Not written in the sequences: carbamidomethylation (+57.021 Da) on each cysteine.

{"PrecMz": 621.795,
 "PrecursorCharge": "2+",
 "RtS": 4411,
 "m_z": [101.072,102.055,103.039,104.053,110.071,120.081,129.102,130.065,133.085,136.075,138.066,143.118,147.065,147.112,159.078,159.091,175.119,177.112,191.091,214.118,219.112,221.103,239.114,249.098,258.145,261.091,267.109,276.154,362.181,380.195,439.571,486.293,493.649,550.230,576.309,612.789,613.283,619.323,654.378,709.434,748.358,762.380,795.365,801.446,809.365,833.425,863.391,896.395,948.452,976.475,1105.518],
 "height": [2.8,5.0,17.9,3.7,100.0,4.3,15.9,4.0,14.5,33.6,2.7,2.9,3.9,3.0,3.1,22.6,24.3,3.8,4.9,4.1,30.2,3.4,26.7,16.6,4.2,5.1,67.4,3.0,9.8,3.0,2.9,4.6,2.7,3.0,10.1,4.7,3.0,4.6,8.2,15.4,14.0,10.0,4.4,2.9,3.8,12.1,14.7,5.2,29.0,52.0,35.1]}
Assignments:
175.119,y1 +R
619.323,y5
748.358,y6 +E
863.391,y7 +D
976.475,y8 +L
1105.518,y9 +E
267.109,b2 +HE
380.195,b3 +L
249.098,b2-H2O
362.181,b3-H2O
239.114,a2
612.789,precursor-H2O^2+
613.283,precursor-NH3^2+
261.091,internal EM
102.055,imm(E)
104.053,imm(M)
110.071,imm(H)
Peptide call: HELDEMLAER, secure, 99%
Theoretical neutral mass: 1241.5710 Da | Intensity explained: 57% | Bond coverage: 6 of 9 | Neutral mass: 1241.575 Da

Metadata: The proteins had been digested by trypsin. MS/MS on Q Exactive HF, fragmentation by HCD.